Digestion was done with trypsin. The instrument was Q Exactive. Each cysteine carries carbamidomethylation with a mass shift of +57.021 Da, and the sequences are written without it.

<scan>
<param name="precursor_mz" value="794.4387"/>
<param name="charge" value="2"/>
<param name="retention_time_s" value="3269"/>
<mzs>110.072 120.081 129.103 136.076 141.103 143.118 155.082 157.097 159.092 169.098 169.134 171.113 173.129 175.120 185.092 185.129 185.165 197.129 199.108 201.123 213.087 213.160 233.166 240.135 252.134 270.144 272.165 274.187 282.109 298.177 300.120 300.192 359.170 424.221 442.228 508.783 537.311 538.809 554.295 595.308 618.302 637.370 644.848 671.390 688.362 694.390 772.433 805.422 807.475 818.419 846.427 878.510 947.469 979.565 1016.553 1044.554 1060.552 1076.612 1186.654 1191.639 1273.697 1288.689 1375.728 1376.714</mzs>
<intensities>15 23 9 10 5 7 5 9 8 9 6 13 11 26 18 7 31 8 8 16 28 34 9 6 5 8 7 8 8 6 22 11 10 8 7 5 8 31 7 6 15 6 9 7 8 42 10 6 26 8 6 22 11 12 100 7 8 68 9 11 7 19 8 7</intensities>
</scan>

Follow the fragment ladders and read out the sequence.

The precursor m/z of 794.4387 at charge 2+ translates to a neutral mass of 1586.863 Da.

y fragments, read from the C-terminus, starting with one water and one proton (19.018):
y1 175.120: +156.102 = R
y(n) 637.370: +462.250 = an unread stretch
y(n) 694.390: +57.020 = G
y(n) 807.475: +113.085 = L/I
y(n) 878.510: +71.035 = A
y(n) 979.565: +101.055 = T
y(n) 1076.612: +97.047 = P
y(n) 1191.639: +115.027 = D
y(n) 1288.689: +97.050 = P
y(n) 1375.728: +87.039 = S
MH+ minus the last y ion: 212.14 = a gap (could be L/I + V, in either order)

The b-ion series, read from the N-terminus, with a start of 1.007 (one proton):
b2 213.160: +212.153 = a gap (could be L/I + V, in either order)
b3 300.192: +87.032 = S

Partial sequence: [212.153]SPDPTALG[462.250]R. Leu and Ile weigh the same, so both are written L.

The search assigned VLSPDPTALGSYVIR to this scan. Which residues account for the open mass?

VL accounts for the 212.153 gap (calc. 212.152).
SYVI accounts for the 462.250 gap (calc. 462.248).
Whole peptide: calculated 1586.867 Da, measured 1586.863.

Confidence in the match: near certain
Fragment annotation: 175.12 [y1]; 637.37 [y5]; 694.39 [y6]; 807.48 [y7]; 878.51 [y8]; 979.57 [y9]; 1076.61 [y10]; 538.81 [y10^2]; 1191.64 [y11]; 1288.69 [y12]; 644.85 [y12^2]; 1375.73 [y13]; 688.36 [y13^2]; 213.16 [b2]; 300.19 [b3]; 185.17 [a2]; 143.12 [int LG-CO]; 157.10 [int SP-CO]; 171.11 [int LG]; 173.13 [int LS-CO]; 185.09 [int SP]; 185.13 [int AL]; 199.11 [int PT]; 201.12 [int LS]; 213.09 [int PD]; 252.13 [int PTA-H2O]; 270.14 [int PTA]; 282.11 [int SPD-H2O]; 298.18 [int LSP]; 300.12 [int SPD]; 595.31 [int PDPTAL]; 136.08 [imm Y]